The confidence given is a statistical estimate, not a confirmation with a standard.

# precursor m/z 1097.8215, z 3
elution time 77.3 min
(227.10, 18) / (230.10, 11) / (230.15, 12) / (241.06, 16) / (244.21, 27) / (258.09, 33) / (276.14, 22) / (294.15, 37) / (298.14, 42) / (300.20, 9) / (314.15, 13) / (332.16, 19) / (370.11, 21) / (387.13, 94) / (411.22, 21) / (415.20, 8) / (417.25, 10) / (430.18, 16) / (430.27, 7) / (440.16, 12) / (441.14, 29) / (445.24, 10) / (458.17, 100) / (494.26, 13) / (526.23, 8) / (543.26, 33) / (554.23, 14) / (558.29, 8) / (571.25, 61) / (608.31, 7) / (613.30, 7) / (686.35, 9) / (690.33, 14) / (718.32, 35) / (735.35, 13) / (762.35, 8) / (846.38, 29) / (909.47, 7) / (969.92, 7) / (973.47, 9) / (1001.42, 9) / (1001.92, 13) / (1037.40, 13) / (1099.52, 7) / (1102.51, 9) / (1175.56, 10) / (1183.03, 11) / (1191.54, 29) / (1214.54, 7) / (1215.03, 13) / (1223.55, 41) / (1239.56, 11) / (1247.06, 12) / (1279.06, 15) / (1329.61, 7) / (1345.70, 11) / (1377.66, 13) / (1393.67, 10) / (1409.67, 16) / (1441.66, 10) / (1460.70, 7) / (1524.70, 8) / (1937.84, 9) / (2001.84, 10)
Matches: {"C[Carbamidomethyl]PEALFQPSFLGMEC[Carbamidomethyl]N[Deamidated]GIHETTYNSIM[Oxidation]K": "98%"}
PTMs: carbamidomethylation on C1, carbamidomethylation on C15, deamidation on N16 and oxidation on M27
Precursor mass error: +1.0 ppm
Explained intensity: 77%
Backbone bonds with an ion: 15 of 27
Residues whose order the peaks leave open: C1-P2, P8-L11, G12-C15, G17-I18, T21-Y23, S25-I26, M27-K28
Fragment ions: [(227.10, "int. PE"), (230.10, "a_2"), (230.15, "y_2-CH4SO"), (258.09, "b_2"), (276.14, "y_2-H2O"), (294.15, "y_2"), (298.14, "int. PEA"), (314.15, "int. PSF-H2O"), (332.16, "int. PSF"), (387.13, "b_3"), (411.22, "int. PEAL"), (430.18, "a_4"), (430.27, "y_4-CH4SO"), (440.16, "b_4-H2O"), (445.24, "int. PSFL"), (458.17, "b_4"), (494.26, "y_4"), (543.26, "a_5"), (558.29, "int. PEALF"), (571.25, "b_5"), (608.31, "y_5"), (686.35, "int. PEALFQ"), (690.33, "a_6"), (718.32, "b_6"), (846.38, "b_7"), (909.47, "y_8-CH4SO"), (973.47, "y_8"), (1001.42, "y_17²⁺"), (1001.92, "y_17²⁺+i"), (1102.51, "y_9"), (1175.56, "y_10-CH4SO"), (1191.54, "y_21-CH4SO²⁺"), (1214.54, "y_21-H2O²⁺"), (1215.03, "y_21-NH3²⁺"), (1223.55, "y_21²⁺"), (1239.56, "y_10"), (1279.06, "y_22-NH3²⁺"), (1409.67, "y_12"), (1460.70, "y_13-CH4SO"), (1524.70, "y_13"), (1937.84, "y_17-CH4SO"), (2001.84, "y_17")]

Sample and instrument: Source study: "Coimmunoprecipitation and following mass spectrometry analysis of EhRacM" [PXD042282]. Sample organism: Entamoeba histolytica HM-1:IMSS. Experimental condition: strain: HM-1:IMSS; material: trophozoites; genotype: empty vector (pEhEx-HA mock); treatment: DSP crosslinking; medium: BIS medium; extract: anti-HA co-immunoprecipitation eluate. Digestion was done with trypsin. The mass spectrometer used for acquisition was Orbitrap Fusion Lumos.